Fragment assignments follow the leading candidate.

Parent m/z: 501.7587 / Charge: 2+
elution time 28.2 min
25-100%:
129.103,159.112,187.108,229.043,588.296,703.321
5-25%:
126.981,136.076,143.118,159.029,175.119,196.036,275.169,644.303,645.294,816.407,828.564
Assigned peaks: y1-18 129.103; a2 159.112; b2 187.108; y2 275.169; y5 588.296; y6 703.321; y7 816.407
Peptide call: SVIDPSEQK, probability 99%
Calculated monoisotopic mass: 1001.5029 Da
Precursor mass error: -0.1 ppm
Matched intensity: 65%
Source protein: Isoform 8 of Ankyrin repeat and sterile alpha motif domain-containing protein 1B (ANKS1B, Q7Z6G8-8)
Taxon: Homo sapiens
Order not shown by the fragments: S1-V2, P5-E7, Q8-K9

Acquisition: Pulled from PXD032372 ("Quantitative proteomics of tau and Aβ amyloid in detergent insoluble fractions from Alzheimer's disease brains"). The biological source of the sample is Homo sapiens. Recorded for this sample: material: frontal cortex; clinical group: Alzheimer's disease. Enzymatic digestion was performed using trypsin. These are HCD spectra acquired on Orbitrap Eclipse.